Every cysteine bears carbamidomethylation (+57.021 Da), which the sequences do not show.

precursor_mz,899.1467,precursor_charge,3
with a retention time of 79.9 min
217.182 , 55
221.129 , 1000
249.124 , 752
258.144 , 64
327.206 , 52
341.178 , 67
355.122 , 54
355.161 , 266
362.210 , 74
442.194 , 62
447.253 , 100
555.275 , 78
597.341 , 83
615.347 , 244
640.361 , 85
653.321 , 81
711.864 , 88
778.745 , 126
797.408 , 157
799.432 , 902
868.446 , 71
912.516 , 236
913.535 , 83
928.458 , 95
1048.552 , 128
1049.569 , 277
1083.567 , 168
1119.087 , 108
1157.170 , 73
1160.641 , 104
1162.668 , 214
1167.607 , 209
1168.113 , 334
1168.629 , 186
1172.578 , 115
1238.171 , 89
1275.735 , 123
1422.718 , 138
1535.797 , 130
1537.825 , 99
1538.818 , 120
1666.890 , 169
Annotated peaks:
447.253 → y4
615.347 → y6
799.432 → y8
912.516 → y9
1049.569 → y10
1162.668 → y11
1275.735 → y12
1537.825 → y14
1666.890 → y15
1083.567 → y20^2+
1119.087 → y21^2+
1167.607 → y22^2+
778.745 → y22^3+
249.124 → b2
362.210 → b3
258.144 → y2-NH3
597.341 → y6-H2O
221.129 → a2
355.161 → internal PAAD
442.194 → internal PAADS
555.275 → internal PAADSL
1168.113 → y22^2+ 13C
1538.818 → y14 13C
Sequence: TFLPAADSLLEMMILHLPSPATAQK (0.99)
Modified residues: none
Elemental formula: C122H199N29O35S2
Calculated mass: 2694.4125 Da
Precursor mass error: +2.1 ppm
Bonds covered: 13 of 24
Protein: Elongation factor 2 (FUG_LOCUS187912, A0A2H3G3C5)
Precursor neutral mass: 2694.418 Da
Residues whose order the peaks leave open: T1-F2, A6-L10, P18-S19, P20-A21, T22-K25

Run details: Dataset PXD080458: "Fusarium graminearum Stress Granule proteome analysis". The sample was prepared from Fusarium graminearum. Digestion protease: trypsin. The spectra were recorded on Q Exactive.